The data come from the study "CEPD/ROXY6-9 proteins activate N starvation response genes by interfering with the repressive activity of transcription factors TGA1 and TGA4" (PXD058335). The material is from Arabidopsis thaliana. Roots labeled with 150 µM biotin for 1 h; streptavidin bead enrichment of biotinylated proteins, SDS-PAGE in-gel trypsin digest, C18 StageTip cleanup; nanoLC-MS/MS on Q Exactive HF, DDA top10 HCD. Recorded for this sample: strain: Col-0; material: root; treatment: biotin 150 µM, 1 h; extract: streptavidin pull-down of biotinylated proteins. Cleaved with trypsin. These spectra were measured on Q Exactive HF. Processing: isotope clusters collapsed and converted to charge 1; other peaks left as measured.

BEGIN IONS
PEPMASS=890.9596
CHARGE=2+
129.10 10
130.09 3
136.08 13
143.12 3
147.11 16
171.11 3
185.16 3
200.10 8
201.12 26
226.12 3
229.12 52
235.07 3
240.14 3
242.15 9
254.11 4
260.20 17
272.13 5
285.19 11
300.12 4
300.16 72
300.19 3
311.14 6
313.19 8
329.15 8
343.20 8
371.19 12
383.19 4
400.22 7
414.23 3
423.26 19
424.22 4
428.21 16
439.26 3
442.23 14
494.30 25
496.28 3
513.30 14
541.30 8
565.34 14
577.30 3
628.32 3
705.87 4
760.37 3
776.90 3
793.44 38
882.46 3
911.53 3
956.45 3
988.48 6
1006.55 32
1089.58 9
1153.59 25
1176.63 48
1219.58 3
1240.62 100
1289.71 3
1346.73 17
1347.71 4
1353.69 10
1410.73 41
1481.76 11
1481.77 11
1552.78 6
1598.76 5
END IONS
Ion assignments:
ion	m/z
y1-H2O	129.10
y1-NH3	130.09
imm. Y	136.08
internal GL-CO	143.12
y1	147.11
internal GL	171.11
internal AAG	200.10
a2	201.12
b2	229.12
internal SM[+15.9949]	235.07
internal AGL	242.15
y2	260.20
b3	300.16
internal NVS[+27.9949]-H2O	311.14
internal AAGL	313.19
internal NVS[+27.9949]	329.15
a4	343.20
b4	371.19
a5	400.22
y3	423.26
b5	428.21
internal NVS[+27.9949]L	442.23
y4	494.30
a6	513.30
b6	541.30
y5	565.34
y10(2+)	577.30
b7	628.32
y13(2+)	705.87
y15(2+)	776.90
y7	793.44
b10	988.48
y9	1006.55
y10-CH4SO	1089.58
y10	1153.59
y11-CH4SO	1176.63
y11	1240.62
y12-CH4SO	1289.71
y13-CH4SO	1346.73
y13	1410.73
y14	1481.77
Potential peptides:
1) VEAAGLSM[+15.9949]NVS[+27.9949]LAAYLK, fairly high, 90%
Mods: oxidation on M8 and formylation on S11; Matched intensity: 87%; Bond coverage: 13 of 16; Measured neutral mass: 1779.905 Da; Residues the ladder does not order: V1-E2, N9-V10, S11-L12